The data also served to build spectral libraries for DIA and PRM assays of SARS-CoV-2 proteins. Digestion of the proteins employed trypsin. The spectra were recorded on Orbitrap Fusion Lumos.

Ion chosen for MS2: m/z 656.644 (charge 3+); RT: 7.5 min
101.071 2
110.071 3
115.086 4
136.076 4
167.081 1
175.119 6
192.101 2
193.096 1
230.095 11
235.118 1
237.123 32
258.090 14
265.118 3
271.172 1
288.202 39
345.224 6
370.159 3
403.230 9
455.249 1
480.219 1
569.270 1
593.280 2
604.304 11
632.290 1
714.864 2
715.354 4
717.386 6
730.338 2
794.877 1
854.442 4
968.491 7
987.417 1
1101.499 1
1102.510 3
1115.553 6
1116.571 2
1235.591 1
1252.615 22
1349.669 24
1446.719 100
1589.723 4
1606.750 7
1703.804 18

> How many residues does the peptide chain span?
17 residues.

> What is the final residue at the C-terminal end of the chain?
Arginine [R].

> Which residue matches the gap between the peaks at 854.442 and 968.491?
The peaks are 114.049 apart, matching asparagine (N) with residue mass 114.043.

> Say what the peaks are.
y1 = 175.119, y3 = 345.224, y6 = 604.304, y7 = 717.386, y8 = 854.442, y9 = 968.491, y10 = 1115.553, y11 = 1252.615, y12 = 1349.669, y13 = 1446.719, y14 = 1606.750, y15 = 1703.804, b2 = 265.118, y11-17 = 1235.591, y13-18^2 = 714.864, y13-17^2 = 715.354, y14-17 = 1589.723, y14-18^2 = 794.877, a2 = 237.123, PC[+57.0215]-28 internal = 230.095, PH internal = 235.118, PC[+57.0215] internal = 258.090, PPHFN internal = 593.280, PPHFNH internal = 730.338, H immonium = 110.071, Y immonium = 136.076

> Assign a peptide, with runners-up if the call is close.
TYPC[+57.0215]PPHFNHLGSDVAR (confidence 0.99)

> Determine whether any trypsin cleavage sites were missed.
The peptide contains none.

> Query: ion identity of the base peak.
For m/z 1446.719, the assignment is y13: the last 13 residues (PPHFNHLGSDVAR), charge 1+.

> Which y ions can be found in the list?
y1, y3, y6, y7, y8, y9, y10, y11, y12, y13, y14 and y15.